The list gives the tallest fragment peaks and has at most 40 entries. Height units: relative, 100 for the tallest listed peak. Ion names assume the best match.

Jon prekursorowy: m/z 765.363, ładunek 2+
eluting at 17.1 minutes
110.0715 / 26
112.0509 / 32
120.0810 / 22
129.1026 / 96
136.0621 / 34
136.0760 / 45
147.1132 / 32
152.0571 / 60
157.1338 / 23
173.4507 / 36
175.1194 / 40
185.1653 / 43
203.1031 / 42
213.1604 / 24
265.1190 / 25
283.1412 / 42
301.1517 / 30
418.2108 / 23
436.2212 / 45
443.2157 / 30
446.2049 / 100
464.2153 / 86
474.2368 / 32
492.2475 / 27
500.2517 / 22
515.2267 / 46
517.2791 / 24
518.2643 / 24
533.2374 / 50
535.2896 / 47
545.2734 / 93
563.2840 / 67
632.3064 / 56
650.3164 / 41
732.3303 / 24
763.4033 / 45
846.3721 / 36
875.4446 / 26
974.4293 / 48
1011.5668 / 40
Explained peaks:
y(1)	175.1194
a(2)	185.1653
b(2)	213.1604
b(4)	443.2157
y(6)	732.3303
y(7)	846.3721
y(8)	974.4293
Peptide: VLDDIQNGQQDER, 90%
Chemical formula: C61H100N20O26
Bonds covered: 6 of 12
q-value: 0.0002

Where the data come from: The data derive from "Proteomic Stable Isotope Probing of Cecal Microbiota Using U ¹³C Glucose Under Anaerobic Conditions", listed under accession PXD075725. Conditions of this sample: organism: mouse cecal microbiota; treatment: 100% U-13C glucose labelling; medium: deoxygenated M9 medium with 0.3 g/L sodium thioglycolate; setting: anaerobic incubation. The sample was digested using trypsin. Precursors were fragmented using HCD; instrument: Orbitrap Fusion Lumos.